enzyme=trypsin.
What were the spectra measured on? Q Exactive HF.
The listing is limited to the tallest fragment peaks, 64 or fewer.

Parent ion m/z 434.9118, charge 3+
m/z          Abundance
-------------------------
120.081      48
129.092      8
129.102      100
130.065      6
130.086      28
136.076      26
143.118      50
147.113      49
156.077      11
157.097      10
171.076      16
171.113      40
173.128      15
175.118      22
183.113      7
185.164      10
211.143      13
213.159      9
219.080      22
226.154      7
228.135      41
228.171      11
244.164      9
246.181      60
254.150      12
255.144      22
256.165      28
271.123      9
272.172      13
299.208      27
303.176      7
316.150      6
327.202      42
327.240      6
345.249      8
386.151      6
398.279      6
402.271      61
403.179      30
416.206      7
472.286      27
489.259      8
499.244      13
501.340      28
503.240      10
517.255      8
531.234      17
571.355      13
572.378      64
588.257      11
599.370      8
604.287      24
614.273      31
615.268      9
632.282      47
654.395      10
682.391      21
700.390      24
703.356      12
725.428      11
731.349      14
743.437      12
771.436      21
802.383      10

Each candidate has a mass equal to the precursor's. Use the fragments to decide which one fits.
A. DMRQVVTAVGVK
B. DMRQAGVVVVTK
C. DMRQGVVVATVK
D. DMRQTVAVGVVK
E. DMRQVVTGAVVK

DMRQTVAVGVVK, candidate D.

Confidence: 99%
Annotation:
- 129.10: y1-H2O+
- 130.09: y1-NH3+
- 147.11: y1+
- 173.13: y3++
- 219.08: a2+
- 228.14: int. AVG
- 228.17: y2-H2O+
- 246.18: y2+
- 256.17: int. VGV
- 327.20: int. VAVG
- 327.24: y3-H2O+
- 345.25: y3+
- 386.15: b3-NH3+
- 402.27: y4+
- 403.18: b3+
- 416.21: int. MRQ
- 501.34: y5+
- 503.24: a4+
- 517.26: int. MRQT
- 531.23: b4+
- 572.38: y6+
- 604.29: a5+
- 614.27: b5-H2O+
- 632.28: b5+
- 703.36: a6+
- 731.35: b6+
- 802.38: b7+